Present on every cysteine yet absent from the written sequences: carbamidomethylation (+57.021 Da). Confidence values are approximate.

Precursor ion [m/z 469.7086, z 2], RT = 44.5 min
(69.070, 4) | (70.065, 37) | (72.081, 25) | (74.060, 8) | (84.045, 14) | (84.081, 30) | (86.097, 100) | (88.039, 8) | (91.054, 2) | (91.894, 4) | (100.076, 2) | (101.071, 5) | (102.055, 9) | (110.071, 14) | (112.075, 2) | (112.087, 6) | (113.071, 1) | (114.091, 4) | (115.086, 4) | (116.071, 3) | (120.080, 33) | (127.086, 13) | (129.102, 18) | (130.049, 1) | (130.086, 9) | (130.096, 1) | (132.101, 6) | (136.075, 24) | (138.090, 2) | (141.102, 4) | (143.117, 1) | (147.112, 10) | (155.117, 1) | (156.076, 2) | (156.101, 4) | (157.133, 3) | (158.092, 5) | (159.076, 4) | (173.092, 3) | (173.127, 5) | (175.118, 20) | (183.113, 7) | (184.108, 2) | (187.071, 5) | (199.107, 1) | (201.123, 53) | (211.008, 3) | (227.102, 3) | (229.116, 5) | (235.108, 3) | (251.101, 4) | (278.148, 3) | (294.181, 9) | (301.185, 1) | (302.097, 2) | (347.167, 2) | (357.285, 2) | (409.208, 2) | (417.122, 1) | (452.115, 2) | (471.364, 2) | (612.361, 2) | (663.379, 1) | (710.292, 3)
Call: unassigned
Precursor neutral mass: 937.403 Da

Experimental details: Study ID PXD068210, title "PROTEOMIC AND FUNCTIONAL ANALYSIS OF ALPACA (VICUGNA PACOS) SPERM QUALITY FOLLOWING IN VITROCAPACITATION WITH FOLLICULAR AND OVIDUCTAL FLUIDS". Sampled organism(s): Vicugna pacos. The study asks how follicular fluid and oviductal fluid from the peri-ovulatory female tract shape alpaca sperm capacitation. Pooled sperm were incubated in Fert-TALP alone or with 20% follicular or oviductal fluid, and sperm function and proteomes were compared. The fluids themselves were also profiled. The runs here are duplicate injections of pooled follicular fluid. Sample details: material: follicular fluid; time: preovulatory (7-9 mm follicles). enzyme=trypsin. The peptide ions were fragmented by HCD; the mass spectrometer was Q Exactive.